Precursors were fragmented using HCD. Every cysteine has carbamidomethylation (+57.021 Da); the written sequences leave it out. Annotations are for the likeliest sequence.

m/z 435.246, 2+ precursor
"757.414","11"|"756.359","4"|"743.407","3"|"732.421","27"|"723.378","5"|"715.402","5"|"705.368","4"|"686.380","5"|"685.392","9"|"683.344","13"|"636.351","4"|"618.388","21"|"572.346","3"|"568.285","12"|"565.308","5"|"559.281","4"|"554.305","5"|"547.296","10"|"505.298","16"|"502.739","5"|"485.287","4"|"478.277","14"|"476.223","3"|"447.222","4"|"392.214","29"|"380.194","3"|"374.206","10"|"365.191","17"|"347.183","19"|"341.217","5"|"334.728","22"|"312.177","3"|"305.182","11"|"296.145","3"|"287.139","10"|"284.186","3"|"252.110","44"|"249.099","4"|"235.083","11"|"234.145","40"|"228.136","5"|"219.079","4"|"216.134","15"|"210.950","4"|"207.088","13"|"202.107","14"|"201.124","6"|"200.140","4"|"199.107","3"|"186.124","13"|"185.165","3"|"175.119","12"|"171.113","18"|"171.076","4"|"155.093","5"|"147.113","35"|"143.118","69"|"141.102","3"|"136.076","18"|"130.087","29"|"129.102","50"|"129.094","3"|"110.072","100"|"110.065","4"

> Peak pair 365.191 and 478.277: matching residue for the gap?
They sit 113.086 apart, and that matches leucine or isoleucine (L/I) (residue mass 113.084).

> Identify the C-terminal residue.
Lysine [K].

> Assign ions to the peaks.
y1: 147.113
y2: 234.145
y3: 305.182
y4: 392.214
y5: 505.298
y6: 618.388
y7: 732.421
b2: 252.110
b3: 365.191
b4: 478.277
b5: 565.308
b6: 636.351
b7: 723.378
y1-H2O: 129.102
y1-NH3: 130.087
y2-H2O: 216.134
y4-H2O: 374.206
y7-NH3: 715.402
b2-NH3: 235.083
b3-H2O: 347.183
b5-H2O: 547.296
b7-H2O: 705.368
internal NL-CO: 200.140
internal LS: 201.124
internal NL: 228.136
internal NLL: 341.217
immonium H: 110.072

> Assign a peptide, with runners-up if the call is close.
HNLLSASK
Assignment confidence: 99%
Also possible: none

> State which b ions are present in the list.
b2, b3, b4, b5, b6 and b7.

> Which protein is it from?
COP9 signalosome complex subunit 4 (COPS4, Q9BT78), residues 307 to 314.

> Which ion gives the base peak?
m/z 110.072 is immonium H: the immonium ion of histidine.

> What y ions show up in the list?
y1, y2, y3, y4, y5, y6 and y7.